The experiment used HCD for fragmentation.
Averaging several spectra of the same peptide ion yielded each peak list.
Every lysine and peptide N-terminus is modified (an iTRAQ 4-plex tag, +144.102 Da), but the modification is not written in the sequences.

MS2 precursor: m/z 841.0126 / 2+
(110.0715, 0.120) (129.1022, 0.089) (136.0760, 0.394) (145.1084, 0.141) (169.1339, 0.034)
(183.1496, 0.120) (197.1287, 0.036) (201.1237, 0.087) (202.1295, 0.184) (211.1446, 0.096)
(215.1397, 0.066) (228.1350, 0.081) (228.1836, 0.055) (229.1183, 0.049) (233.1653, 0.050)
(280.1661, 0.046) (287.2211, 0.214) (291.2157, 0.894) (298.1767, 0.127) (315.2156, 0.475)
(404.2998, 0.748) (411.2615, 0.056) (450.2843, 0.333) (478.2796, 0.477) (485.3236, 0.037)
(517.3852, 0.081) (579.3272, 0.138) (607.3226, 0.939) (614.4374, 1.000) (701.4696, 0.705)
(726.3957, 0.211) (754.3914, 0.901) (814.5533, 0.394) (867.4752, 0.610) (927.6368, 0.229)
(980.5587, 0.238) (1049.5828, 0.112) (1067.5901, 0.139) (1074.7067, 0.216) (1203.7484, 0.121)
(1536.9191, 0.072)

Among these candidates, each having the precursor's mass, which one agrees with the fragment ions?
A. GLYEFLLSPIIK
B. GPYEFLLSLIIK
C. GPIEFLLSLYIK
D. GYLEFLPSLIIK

Candidate A, GLYEFLLSPIIK. The counts of b and y ions that match are 17 for A, 4 for B, 3 for C and 12 for D.

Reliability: 99%
Ions assigned:
mz,ion
136.0760,Y immonium
145.1084,tag ion
183.1496,internal-PI-CO
201.1237,internal-LS
202.1295,b1
211.1446,internal-PI
280.1661,internal-LSP-H2O
287.2211,a2
291.2157,y1
298.1767,internal-LSP
315.2156,b2
404.2998,y2
411.2615,internal-LLSP
450.2843,a3
478.2796,b3
517.3852,y3
579.3272,a4
607.3226,b4
614.4374,y4
701.4696,y5
726.3957,a5
754.3914,b5
814.5533,y6
867.4752,b6
927.6368,y7
980.5587,b7
1049.5828,b8-H2O
1067.5901,b8
1074.7067,y8
1203.7484,y9